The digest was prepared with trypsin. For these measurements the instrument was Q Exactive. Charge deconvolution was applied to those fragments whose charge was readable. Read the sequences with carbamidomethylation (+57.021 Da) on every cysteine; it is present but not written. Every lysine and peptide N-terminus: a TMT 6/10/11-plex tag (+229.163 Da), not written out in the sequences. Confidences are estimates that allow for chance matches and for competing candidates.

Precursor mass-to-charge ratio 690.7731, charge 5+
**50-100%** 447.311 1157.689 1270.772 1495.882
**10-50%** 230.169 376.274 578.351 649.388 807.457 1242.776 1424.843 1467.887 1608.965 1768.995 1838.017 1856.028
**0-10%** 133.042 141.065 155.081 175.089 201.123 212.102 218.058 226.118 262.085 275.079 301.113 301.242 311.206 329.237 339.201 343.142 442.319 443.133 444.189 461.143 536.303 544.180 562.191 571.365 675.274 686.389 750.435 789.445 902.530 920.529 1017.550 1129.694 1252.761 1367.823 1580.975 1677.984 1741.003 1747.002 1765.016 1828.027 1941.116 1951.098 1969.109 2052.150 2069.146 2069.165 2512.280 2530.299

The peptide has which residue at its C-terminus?
K, lysine.

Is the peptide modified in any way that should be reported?
No, there is none to report.

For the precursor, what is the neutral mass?
Neutral mass: 3448.829 Da; formula: (m/z − 1.00728) × 5.

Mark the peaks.
imm C(cam) (133.042), internal PG (155.081), internal SL (201.123), internal CG (218.058), internal PGA (226.118), tag ion (230.169), internal TC (262.085), internal CGG (275.079), internal GGAD (301.113), a(1) (301.242), b(1) (329.237), internal LPGA (339.201), y(1) (376.274), b(2) (442.319), y(2) (447.311), b(3) (571.365), y(3) (578.351), y(4) (649.388), b(4) (686.389), y(5) (750.435), y(6)-H2O (789.445), y(6) (807.457), y(7)-H2O (902.530), y(8)-H2O (1017.550), a(6) (1129.694), b(6) (1157.689), a(7) (1242.776), b(7)-H2O (1252.761), b(7) (1270.772), b(8) (1367.823), b(9) (1424.843), a(10) (1467.887), b(10) (1495.882), a(11) (1580.975), b(11) (1608.965), a(12) (1741.003), b(12) (1768.995), a(13) (1828.027), b(13)-H2O (1838.017), b(13) (1856.028), a(14) (1941.116), b(14)-H2O (1951.098), b(14) (1969.109), b(15)-H2O (2052.150), b(20)-H2O (2512.280), b(20) (2530.299)

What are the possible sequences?
VLEDNKLPGAICSLTCGGADIGTAMAK (prob. 99%)

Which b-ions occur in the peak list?
b1, b2, b3, b4, b6, b7, b8, b9, b10, b11, b12, b13, b14 and b20.

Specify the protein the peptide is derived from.
Alpha-aminoadipic semialdehyde dehydrogenase (ALDH7A1, P49419), residues 237 to 263.

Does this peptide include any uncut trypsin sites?
1, namely after K6.

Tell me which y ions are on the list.
y1, y2, y3, y4, y5 and y6.